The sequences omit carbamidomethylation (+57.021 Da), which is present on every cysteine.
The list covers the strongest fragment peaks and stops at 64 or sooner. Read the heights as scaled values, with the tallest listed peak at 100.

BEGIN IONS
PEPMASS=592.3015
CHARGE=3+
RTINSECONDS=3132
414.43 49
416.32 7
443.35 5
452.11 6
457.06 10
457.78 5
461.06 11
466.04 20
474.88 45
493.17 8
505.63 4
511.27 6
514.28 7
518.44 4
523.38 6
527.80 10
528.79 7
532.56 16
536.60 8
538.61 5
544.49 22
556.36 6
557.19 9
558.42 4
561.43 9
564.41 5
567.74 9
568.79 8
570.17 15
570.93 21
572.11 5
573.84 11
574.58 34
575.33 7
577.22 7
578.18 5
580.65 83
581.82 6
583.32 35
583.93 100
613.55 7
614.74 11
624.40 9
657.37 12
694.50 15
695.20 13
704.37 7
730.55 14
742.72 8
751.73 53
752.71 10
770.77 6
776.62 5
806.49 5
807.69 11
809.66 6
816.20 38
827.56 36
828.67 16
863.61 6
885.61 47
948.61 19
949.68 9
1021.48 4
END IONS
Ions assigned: y_5 544.49; y_7 +SV 730.55; y_8 +P 827.56; y_8^2 414.43; y_10^2 +PF 536.60; y_11^2 +R 614.74; y_12^2 +C 694.50; y_13^2 +N 751.73; y_14^2 +E 816.20; b_6 704.37; b_8 +PF 948.61; b_8^2 474.88; b_9^2 +P 523.38; b_8-H2O^2 466.04; y_8 iso1 828.67; b_8 iso1 949.68
Match: GSENCRPFPSVNLGLK (confident, 99%)
Monoisotopic mass: 1773.8832 Da
Matched intensity: 36%
Cleavages seen: 8 of 15
Source protein: Homocysteine/cysteine synthase (HSU1, Q12198)
Protein positions: 69-84
Protein's organism: Saccharomyces cerevisiae

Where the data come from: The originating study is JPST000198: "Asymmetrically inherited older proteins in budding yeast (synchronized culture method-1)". Species of origin: Saccharomyces cerevisiae. Recorded for this sample: material: daughter cells; treatment: alpha-factor synchronization; time: one cell cycle after G1 release; fraction: fraction 23. The protein sample was treated with trypsin for digestion. MS used: LTQ Orbitrap. MS2 resolution: low (0.5 m/z tolerance).